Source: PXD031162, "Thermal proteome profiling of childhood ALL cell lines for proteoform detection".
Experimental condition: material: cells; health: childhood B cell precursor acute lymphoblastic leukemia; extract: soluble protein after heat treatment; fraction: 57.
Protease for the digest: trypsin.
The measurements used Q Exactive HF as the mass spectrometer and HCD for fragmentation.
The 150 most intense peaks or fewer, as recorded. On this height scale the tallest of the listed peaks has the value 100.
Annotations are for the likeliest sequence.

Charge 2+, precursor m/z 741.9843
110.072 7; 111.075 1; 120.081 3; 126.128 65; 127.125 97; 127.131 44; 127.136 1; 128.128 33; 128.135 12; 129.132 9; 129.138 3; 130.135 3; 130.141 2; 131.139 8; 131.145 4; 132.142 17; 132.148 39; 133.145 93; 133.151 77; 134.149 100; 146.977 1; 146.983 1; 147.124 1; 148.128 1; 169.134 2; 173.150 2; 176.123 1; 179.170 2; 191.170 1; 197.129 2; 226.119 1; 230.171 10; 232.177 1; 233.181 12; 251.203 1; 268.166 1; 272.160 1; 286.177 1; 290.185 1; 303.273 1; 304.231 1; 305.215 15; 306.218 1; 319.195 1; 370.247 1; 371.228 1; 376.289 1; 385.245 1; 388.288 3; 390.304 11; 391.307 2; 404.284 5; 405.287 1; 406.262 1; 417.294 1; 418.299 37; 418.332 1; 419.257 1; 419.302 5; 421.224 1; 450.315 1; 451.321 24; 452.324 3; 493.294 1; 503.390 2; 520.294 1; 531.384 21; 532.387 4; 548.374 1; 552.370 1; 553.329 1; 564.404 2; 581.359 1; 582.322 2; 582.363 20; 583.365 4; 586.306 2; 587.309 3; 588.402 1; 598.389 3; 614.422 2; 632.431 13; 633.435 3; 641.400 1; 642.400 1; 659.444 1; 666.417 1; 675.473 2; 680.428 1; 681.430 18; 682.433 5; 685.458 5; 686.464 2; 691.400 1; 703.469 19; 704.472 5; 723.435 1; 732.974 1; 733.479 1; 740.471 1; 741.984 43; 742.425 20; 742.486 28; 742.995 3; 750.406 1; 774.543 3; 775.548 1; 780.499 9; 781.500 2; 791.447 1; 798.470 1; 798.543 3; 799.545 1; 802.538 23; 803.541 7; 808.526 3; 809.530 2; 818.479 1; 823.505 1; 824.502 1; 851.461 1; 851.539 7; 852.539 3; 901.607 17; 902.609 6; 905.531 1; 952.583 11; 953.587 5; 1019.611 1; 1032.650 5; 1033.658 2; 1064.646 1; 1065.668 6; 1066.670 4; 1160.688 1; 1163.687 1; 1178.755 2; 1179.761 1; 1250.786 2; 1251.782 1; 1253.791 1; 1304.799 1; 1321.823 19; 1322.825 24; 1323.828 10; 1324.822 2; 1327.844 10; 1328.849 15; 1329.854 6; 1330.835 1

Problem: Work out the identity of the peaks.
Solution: 451.321 y1; 582.363 y2; 681.430 y3; 780.499 y4; 851.539 y5; 952.583 y6; 1065.668 y7; 418.299 b1; 531.384 b2; 632.431 b3; 703.469 b4; 802.538 b5; 901.607 b6; 1032.650 b7; 614.422 b3-H2O; 685.458 b4-H2O; 390.304 a1; 503.390 a2; 675.473 a4; 774.543 a5; 732.974 precursor-H2O^2; 741.984 precursor^2; 268.166 int. ITA-H2O; 272.160 int. TAV; 286.177 int. ITA; 371.228 int. TAVV; 385.245 int. ITAV; 305.215 cleaved tag; 126.128 reporter; 127.125 reporter; 127.131 reporter; 127.136 reporter; 128.128 reporter; 128.135 reporter; 129.132 reporter; 129.138 reporter; 130.135 reporter; 130.141 reporter; 131.139 reporter; 131.145 reporter; 132.142 reporter; 132.148 reporter; 133.145 reporter; 133.151 reporter; 134.149 reporter; 306.218 cleaved tag M+1; 391.307 a1 M+1; 419.302 b1 M+1; 452.324 y1 M+1; 532.387 b2 M+1; 583.365 y2 M+1; 633.435 b3 M+1; 682.433 y3 M+1; 686.464 b4-H2O M+1; 704.472 b4 M+1; 733.479 precursor-H2O^2 M+1; 742.486 precursor^2 M+1; 775.548 a5 M+1; 781.500 y4 M+1; 803.541 b5 M+1; 852.539 y5 M+1; 902.609 b6 M+1; 953.587 y6 M+1; 1033.658 b7 M+1; 1066.670 y7 M+1

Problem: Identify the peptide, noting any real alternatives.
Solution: {"[+304.2071]-LITAVVMK[+304.2071]": "confident, 99%"}

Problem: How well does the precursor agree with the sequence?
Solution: The deviation from the calculated m/z of 741.9823 is +2.7 ppm.

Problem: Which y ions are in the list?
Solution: y1, y2, y3, y4, y5, y6 and y7.

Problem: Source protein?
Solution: Protein transport protein Sec31A (SEC31A, O94979), residues 628 to 635.